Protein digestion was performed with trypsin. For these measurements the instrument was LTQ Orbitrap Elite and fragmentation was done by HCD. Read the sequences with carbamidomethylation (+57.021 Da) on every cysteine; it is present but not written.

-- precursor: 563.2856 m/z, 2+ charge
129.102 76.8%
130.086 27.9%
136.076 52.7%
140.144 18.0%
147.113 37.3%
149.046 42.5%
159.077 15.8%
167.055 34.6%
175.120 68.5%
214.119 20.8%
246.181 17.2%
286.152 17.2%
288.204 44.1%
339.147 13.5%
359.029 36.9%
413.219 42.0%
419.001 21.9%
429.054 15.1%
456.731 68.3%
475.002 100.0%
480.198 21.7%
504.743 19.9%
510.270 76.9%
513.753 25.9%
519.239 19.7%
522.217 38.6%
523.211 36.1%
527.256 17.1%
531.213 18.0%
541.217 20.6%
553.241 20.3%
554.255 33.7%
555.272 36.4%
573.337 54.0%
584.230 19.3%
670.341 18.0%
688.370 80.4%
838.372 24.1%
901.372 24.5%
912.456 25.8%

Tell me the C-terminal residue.
Arginine, i.e. R.

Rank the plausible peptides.
VNSHN[Deamidated]GVELR, high, 99%

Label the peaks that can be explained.
* 688.37 = y6
* 175.12 = y1
* 456.73 = y8²⁺
* 573.34 = y5
* 288.20 = y2
* 413.22 = y7²⁺
* 513.75 = y9²⁺
* 912.46 = y8
* 838.37 = b8
* 214.12 = b2
* 553.24 = b5
* 504.74 = y9-H2O²⁺